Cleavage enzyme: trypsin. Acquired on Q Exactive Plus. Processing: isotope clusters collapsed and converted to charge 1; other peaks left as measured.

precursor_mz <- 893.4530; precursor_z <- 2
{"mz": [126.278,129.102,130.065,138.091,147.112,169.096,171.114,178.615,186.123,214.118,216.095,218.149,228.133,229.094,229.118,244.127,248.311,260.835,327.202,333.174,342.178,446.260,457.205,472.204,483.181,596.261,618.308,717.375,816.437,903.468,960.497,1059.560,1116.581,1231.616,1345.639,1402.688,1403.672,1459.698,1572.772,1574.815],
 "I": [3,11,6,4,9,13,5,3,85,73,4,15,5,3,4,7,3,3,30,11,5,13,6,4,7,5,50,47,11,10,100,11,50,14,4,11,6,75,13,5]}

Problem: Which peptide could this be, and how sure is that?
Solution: NVLGGNN(deam)GVGSVVGDLDAK
How sure: 0.99

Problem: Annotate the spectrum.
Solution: 129.10 = y1-H2O; 147.11 = y1; 171.11 = internal LG; 186.12 = a2; 214.12 = b2; 218.15 = y2; 228.13 = internal LGG; 229.09 = internal GGN; 229.12 = internal DL; 244.13 = internal VGS; 327.20 = b3; 333.17 = y3; 342.18 = internal LGGN; 446.26 = y4; 618.31 = y6; 717.38 = y7; 816.44 = y8; 903.47 = y9; 960.50 = y10; 1059.56 = y11; 1116.58 = y12; 1231.62 = y13; 1345.64 = y14; 1402.69 = y15; 1459.70 = y16; 1572.77 = y17

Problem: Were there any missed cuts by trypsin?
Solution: None were missed.

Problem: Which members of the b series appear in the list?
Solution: b2 and b3.

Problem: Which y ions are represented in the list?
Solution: y1, y2, y3, y4, y6, y7, y8, y9, y10, y11, y12, y13, y14, y15, y16 and y17.

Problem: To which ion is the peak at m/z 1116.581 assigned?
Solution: The m/z 1116.581 peak is y12, meaning the last 12 residues (GVGSVVGDLDAK), charge 1+.